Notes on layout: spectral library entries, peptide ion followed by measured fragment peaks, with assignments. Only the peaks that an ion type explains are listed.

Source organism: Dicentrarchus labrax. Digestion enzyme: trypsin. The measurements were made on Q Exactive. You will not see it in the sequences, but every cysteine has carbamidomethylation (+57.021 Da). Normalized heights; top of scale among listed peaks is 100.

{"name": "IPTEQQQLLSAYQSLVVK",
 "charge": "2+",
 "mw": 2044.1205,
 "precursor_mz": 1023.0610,
 "peakList": [[147.113, 76, "y1"], [246.181, 54, "y2"], [294.181, 32, "b3-H2O"], [345.250, 48, "y3"], [456.209, 27, "internal-PTEQ"], [458.332, 32, "y4"], [545.365, 48, "y5"], [569.294, 28, "b5"], [584.268, 37, "internal-PTEQQ"], [673.422, 25, "y6"], [825.406, 40, "b7"], [907.525, 37, "y8"], [938.494, 61, "b8"], [994.552, 100, "y9"], [1107.639, 84, "y10"], [1604.898, 30, "y14"]]}
Certainty: 90%

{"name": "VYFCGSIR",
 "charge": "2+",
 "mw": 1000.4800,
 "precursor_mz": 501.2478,
 "peakList": [[72.082, 71, "immonium V"], [86.097, 87, "immonium L/I"], [120.081, 28, "immonium F"], [133.043, 2, "immonium C(cam)"], [136.076, 100, "immonium Y"], [173.128, 4, "internal-SI-CO"], [175.119, 11, "y1"], [201.123, 3, "internal-SI"], [235.144, 69, "a2"], [263.139, 21, "b2"], [288.203, 3, "y2"], [308.106, 4, "internal-FC"], [370.182, 3, "y6^2"], [432.257, 22, "y4"], [592.287, 30, "y5"], [739.355, 41, "y6"], [902.420, 4, "y7"]]}
Certainty: 99%

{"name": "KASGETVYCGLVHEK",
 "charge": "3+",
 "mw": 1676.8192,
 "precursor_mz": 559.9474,
 "peakList": [[129.102, 32, "y1-H2O"], [130.086, 8, "y1-NH3"], [133.043, 14, "immonium C(cam)"], [136.076, 100, "immonium Y"], [147.112, 12, "y1"], [200.140, 5, "b2"], [237.134, 6, "internal-VH"], [258.145, 8, "y2-H2O"], [267.108, 16, "internal-HE"], [276.155, 9, "y2"], [331.142, 5, "internal-CGL"], [413.214, 33, "y3"], [455.225, 5, "b5-H2O"], [456.209, 9, "b5-NH3"], [473.234, 8, "b5"], [512.284, 11, "y4"], [556.273, 12, "b6-H2O"], [574.281, 29, "b6"], [625.363, 5, "y5"], [645.357, 6, "a7"], [673.352, 35, "b7"], [682.388, 34, "y6"], [836.416, 6, "b8"], [842.419, 40, "y7"], [1005.482, 21, "y8"]]}
Certainty: 99%